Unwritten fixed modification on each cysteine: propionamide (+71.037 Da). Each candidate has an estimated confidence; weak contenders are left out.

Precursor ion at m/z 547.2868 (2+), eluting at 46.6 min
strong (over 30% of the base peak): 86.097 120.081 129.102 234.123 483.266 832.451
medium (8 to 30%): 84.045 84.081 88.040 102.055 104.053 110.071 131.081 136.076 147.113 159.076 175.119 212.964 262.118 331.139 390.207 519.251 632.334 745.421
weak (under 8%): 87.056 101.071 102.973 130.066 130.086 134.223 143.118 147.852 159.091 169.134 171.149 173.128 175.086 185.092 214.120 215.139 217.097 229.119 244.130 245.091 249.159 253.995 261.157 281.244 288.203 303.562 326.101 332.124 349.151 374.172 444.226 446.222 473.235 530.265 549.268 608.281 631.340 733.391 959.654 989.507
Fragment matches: 175.119 y1; 390.207 y3; 519.251 y4; 632.334 y5; 745.421 y6; 832.451 y7; 262.118 b2; 349.151 b3; 245.091 b2-NH3; 331.139 b3-H2O; 332.124 b3-NH3; 444.226 b4-H2O; 87.056 a1; 234.123 a2; 84.045 Imm-E-H2O; 86.097 Imm-L/I; 101.071 Imm-Q; 102.055 Imm-E; 120.081 Imm-F
Best hit: NFSLLESQR
Confidence in the match: near certain
Modified residues: none; Calculated monoisotopic mass: 1092.5564 Da; Precursor mass error: +2.4 ppm; Matched intensity: 54%; Measured neutral mass: 1092.559 Da; Order taken from the database: N1-F2, S7-Q8

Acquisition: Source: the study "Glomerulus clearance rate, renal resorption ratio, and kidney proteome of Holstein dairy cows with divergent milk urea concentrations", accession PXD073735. The sample comes from Bos taurus. Conditions of this sample: strain: German Holstein; material: kidney cortex and medulla; medium: total mixed ration, 15% crude protein. For digestion, trypsin was used. Data acquired on Q Exactive HF.